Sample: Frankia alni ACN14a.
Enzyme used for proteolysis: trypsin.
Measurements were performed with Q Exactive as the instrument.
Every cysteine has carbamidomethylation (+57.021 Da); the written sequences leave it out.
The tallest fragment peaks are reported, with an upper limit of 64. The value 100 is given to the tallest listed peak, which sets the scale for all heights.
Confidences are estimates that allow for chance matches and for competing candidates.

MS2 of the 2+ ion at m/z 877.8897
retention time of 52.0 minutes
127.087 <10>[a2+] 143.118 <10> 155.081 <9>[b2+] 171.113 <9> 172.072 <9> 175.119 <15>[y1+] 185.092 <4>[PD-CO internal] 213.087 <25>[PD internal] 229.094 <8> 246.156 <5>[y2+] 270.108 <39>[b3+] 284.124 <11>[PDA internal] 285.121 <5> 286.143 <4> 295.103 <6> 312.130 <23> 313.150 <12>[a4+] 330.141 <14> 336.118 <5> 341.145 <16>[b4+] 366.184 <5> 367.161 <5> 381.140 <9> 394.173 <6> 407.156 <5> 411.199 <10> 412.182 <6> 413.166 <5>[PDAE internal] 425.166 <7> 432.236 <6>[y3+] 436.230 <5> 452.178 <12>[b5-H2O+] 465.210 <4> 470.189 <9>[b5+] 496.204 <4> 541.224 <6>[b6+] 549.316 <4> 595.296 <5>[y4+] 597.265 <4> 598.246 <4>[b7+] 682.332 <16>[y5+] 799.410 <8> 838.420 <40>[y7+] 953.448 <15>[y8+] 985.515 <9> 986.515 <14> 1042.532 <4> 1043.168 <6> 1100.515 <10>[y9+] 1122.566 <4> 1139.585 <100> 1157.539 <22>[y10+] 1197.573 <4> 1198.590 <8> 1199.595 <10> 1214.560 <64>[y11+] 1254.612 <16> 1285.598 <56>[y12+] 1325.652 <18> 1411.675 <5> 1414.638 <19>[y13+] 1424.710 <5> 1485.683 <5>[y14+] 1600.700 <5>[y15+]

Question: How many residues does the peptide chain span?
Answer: Number of residues: 17.

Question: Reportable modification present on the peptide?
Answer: Nope.

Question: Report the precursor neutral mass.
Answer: Using (m/z − 1.00728) × 2, the mass is 1753.765 Da.

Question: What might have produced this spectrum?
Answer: {"GPDAEAGGFDGVSYWAR": "99%"}
Likely interfering peptide: NGGTVADPGSVSYLFNR, charge 2, m/z 877.43; its peaks: b2+ 172.072, b3+ 229.094, b4+ 330.141, y3+ 436.230, y4+ 549.316, y6+ 799.410, y8+ 985.515, y9+ 1042.532, y10+ 1139.585, y11+ 1254.612, y12+ 1325.652, y13+ 1424.710